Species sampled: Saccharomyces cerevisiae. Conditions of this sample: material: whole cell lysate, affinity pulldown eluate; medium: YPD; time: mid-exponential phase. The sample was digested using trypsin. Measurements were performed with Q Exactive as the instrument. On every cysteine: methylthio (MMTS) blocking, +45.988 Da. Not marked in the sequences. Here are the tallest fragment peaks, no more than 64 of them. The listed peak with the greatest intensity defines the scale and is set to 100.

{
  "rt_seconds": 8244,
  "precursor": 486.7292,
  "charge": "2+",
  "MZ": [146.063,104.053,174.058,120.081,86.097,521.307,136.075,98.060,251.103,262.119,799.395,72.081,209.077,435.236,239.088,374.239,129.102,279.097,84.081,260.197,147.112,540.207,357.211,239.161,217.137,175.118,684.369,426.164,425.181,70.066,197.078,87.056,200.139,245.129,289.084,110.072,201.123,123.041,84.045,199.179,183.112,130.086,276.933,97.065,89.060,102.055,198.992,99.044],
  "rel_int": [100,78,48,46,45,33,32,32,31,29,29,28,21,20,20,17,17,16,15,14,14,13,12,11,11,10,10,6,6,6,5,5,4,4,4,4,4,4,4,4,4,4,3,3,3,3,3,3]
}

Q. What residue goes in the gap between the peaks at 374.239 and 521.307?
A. Observed difference: 147.068. Matching residue: phenylalanine (F). Residue mass: 147.068.

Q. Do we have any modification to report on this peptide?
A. Yes, the peptide bears acetylation on the N-terminus.

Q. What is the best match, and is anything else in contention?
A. {"(ac)-MDYFNIK": "99%"}

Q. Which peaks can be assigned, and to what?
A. 84.08 -> immonium K-NH3, 86.10 -> immonium L/I, 87.06 -> immonium N, 104.05 -> immonium M, 120.08 -> immonium F, 129.10 -> y1-H2O, 130.09 -> y1-NH3, 136.08 -> immonium Y, 146.06 -> a1, 147.11 -> y1, 174.06 -> b1, 251.10 -> int DY-CO, 260.20 -> y2, 262.12 -> int FN, 279.10 -> int DY, 289.08 -> b2, 357.21 -> y3-NH3, 374.24 -> y3, 425.18 -> int YFN, 426.16 -> int DYF, 521.31 -> y4, 540.21 -> int DYFN, 684.37 -> y5, 799.40 -> y6

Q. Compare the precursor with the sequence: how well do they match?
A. From the calculated m/z, 486.7284, an error of +1.6 ppm follows.

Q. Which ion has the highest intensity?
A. m/z 146.063 corresponds to a1, i.e. the first residue (M), charge 1+, minus CO.

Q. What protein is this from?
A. Coatomer subunit epsilon (SEC28, P40509), residues 1 to 7.